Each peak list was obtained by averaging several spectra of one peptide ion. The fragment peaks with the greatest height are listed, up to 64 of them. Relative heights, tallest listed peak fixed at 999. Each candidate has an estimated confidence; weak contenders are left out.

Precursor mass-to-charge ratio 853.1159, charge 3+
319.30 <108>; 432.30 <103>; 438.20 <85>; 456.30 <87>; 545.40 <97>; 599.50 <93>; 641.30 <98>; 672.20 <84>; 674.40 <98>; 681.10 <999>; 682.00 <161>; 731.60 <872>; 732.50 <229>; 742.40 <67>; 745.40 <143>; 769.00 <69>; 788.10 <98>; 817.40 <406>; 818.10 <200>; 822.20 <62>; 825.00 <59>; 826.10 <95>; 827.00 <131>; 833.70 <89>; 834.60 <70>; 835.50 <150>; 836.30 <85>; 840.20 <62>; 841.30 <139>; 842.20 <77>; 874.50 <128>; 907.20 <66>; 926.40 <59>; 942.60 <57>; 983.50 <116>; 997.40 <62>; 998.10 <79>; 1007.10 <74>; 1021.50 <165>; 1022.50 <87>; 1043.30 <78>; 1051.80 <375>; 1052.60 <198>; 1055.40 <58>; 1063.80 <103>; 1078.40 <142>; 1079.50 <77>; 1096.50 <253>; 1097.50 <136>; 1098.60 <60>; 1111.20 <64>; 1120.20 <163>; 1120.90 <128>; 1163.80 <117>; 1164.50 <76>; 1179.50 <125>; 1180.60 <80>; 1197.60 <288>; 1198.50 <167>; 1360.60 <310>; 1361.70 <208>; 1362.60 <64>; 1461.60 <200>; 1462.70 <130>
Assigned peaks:
y(4)	432.30
y(5) +L	545.40
y(6) +E	674.40
y(7) +A	745.40
y(8) +E	874.50
y(9) +F	1021.50
y(12) +PNQ	1360.60
y(12)++	681.10
y(13) +T	1461.60
y(13)++	731.60
y(14)++ +I	788.10
y(19)++	1051.80
b(4)	456.30
b(9)	983.50
b(10) +I	1096.50
b(11) +T	1197.60
b(11)++	599.50
b(14)++ +PNQ	769.00
b(16)++ +FE	907.20
b(17)++ +A	942.60
b(18)++ +E	1007.10
b(19)++ +L	1063.80
b(20)++ +L	1120.20
b(21)++ +S	1163.80
y(15)-H2O++	835.50
b(4)-H2O	438.20
b(18)-H2O++	998.10
b(20)-H2O++	1111.20
y(9) 13C	1022.50
b(10) 13C	1097.50
b(11) 13C	1198.50
y(12) 13C	1361.70
y(13) 13C	1462.70
ID: EKVVPMADIITPNQFEAELLSGR, very strong
Share of listed intensity explained: 64% | Bonds covered: 12 of 22 | Protein: Pyridoxal kinase (Pdxk, O35331) | Protein positions: 138-160

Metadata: Organism: Rattus norvegicus. Fragmentation type: CID. The fragment scans are low resolution (about ±0.5 m/z).